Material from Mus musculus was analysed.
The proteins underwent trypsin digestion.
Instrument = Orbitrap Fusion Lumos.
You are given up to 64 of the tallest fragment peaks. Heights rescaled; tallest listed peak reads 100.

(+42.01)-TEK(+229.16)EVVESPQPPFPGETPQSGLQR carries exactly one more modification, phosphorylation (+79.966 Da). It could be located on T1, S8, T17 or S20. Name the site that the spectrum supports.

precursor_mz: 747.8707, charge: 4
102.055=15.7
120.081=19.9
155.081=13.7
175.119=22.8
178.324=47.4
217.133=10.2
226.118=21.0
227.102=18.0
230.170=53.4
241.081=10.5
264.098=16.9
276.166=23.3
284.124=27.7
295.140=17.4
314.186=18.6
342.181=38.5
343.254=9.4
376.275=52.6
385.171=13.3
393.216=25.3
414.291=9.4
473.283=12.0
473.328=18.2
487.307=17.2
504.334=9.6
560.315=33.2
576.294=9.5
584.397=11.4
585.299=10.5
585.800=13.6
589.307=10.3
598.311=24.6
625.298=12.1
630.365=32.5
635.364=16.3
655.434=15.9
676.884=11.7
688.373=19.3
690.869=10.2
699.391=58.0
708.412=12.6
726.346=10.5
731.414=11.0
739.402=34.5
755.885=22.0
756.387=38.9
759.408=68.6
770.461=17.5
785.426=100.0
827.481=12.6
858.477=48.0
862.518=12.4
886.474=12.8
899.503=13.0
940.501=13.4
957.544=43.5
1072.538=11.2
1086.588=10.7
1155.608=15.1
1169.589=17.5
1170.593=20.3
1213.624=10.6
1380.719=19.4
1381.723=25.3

S8 accounts for b4 at 759.408, b5 at 858.477 and b6 at 957.544, which T1 cannot do. S8, not T17, is consistent with y14 2+ at 755.885, y8 at 886.474 and y11 at 1169.589. Ion(s) y7 2+ at 393.216, y5 at 560.315 and y7 at 785.426: match for S8, no match for S20. The modification resides on S8; written in full, (+42.01)-TEK(+229.16)EVVES(+79.97)PQPPFPGETPQSGLQR.

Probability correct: 99%
Annotation: 175.119 = y1; 473.283 = y4; 560.315 = y5; 688.373 = y6; 785.426 = y7; 393.216 = y7 2+; 886.474 = y8; 1072.538 = y10; 1169.589 = y11; 585.299 = y11 2+; 755.885 = y14 2+; 630.365 = b3; 759.408 = b4; 858.477 = b5; 957.544 = b6; 1086.588 = b7; 576.294 = y11-H2O 2+; 1155.608 = b8-H3PO4; 1380.719 = b10-H3PO4; 690.869 = b10-H3PO4 2+; 731.414 = a4; 155.081 = int. PG; 226.118 = int. PQ; 284.124 = int. PGE; 342.181 = int. PPF; 385.171 = int. PGET; 487.307 = int. EK(+229.16); 625.298 = int. PPFPGE; 102.055 = E immonium; 120.081 = F immonium; 230.170 = whole tag; 585.800 = y11 2+ 13C; 756.387 = y14 2+ 13C; 1170.593 = y11 13C; 1381.723 = b10-H3PO4 13C